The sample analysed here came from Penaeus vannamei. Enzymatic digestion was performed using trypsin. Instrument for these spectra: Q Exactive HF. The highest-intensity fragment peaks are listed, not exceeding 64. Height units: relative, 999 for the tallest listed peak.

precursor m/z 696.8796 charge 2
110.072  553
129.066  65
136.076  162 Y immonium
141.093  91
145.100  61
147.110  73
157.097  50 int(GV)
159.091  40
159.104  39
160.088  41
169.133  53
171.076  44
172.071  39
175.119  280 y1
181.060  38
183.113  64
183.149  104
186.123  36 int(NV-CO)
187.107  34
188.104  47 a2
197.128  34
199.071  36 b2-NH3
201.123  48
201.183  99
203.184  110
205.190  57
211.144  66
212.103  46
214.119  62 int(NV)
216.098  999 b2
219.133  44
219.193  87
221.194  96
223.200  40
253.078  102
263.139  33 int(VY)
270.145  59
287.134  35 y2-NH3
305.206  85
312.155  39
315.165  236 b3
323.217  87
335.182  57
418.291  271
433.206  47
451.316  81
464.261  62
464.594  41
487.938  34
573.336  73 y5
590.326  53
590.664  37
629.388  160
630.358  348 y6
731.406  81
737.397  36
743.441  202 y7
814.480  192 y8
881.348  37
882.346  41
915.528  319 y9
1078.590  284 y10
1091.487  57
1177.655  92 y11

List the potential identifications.
#1 TNVYTAIGGVLER: 99%